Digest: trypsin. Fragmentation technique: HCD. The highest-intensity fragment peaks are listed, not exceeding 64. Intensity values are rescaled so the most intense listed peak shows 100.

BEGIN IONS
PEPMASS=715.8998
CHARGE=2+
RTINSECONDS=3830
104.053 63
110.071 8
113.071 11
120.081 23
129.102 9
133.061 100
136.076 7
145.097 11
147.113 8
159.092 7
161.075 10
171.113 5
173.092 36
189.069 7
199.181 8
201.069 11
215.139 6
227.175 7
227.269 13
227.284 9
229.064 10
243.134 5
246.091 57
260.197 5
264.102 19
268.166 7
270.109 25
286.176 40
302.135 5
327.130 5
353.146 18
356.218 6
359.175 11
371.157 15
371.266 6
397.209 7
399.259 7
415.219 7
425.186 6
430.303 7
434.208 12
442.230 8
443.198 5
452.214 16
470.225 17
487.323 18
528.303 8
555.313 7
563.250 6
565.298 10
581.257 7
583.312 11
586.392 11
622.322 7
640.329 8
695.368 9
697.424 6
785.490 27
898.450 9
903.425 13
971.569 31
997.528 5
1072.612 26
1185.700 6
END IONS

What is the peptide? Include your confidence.
MNLTWAQVGGILK
Estimated confidence: very high, 99%

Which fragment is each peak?
M immonium 104.053, y1-H2O 129.102, y1 147.113, W immonium 159.092, b2-NH3 229.064, b2 246.091, y2 260.197, b3 359.175, y4 430.303, b4-NH3 443.198, y5 487.323, y10-NH3++ 528.303, y6 586.392, y7-NH3 697.424, y8 785.490, y9 971.569, y10 1072.612, y11 1185.700